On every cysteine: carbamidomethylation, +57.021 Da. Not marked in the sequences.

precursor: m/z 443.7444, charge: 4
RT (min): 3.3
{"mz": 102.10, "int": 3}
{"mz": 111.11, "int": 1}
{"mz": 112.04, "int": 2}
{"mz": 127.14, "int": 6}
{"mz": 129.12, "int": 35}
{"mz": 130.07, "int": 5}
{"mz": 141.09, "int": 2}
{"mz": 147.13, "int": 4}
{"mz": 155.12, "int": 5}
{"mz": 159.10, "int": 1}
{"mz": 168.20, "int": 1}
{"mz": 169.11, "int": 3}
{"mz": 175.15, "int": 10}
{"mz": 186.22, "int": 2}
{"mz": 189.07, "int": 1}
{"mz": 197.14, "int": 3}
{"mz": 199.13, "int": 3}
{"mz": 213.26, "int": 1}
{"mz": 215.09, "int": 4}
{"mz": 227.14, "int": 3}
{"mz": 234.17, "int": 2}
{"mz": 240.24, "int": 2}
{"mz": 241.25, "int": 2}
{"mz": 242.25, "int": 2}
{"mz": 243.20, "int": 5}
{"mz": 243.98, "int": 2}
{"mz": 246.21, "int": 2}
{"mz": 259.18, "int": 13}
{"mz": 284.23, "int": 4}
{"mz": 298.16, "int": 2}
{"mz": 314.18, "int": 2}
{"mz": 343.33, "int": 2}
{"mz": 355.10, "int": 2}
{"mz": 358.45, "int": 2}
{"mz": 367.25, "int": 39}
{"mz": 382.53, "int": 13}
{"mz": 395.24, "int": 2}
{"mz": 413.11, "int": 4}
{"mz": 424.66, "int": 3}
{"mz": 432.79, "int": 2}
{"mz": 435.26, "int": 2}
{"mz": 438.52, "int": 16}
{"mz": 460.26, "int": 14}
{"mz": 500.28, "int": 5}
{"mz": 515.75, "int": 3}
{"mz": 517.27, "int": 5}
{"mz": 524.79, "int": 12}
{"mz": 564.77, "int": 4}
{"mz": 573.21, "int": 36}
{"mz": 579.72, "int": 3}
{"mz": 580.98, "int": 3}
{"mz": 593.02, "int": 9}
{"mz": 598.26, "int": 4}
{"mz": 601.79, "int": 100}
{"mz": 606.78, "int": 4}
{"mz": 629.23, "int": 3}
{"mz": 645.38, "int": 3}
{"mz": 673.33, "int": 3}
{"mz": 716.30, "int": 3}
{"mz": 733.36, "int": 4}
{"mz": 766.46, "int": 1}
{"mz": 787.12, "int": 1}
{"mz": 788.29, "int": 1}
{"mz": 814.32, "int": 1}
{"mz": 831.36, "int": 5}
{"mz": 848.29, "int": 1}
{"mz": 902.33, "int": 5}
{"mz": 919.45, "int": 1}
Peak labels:
147.13: y1 +K
716.30: y6
515.75: y9 2+ +KVS
573.21: y10 2+ +N
382.53: y10 3+
601.79: y11 2+ +G
129.12: y1-H2O
155.12: b2-H2O
Peptide candidates:
- TALGDIGNKVSEQLQAK (prob. 0.99)
Calculated mass: 1770.9476 Da
Mass error: +0.5 ppm
Matched intensity: 44%
Bonds covered: 5 of 16
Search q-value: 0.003
Precursor neutral mass: 1770.948 Da
Order not shown by the fragments: T1-I6, K9-S11, E12-A16

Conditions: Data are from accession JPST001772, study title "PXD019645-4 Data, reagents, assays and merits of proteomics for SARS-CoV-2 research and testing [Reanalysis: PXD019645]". Proteolytic enzyme: trypsin. The instrument in this experiment was Orbitrap Fusion Lumos. Expect fragment mass errors of up to 0.5 m/z.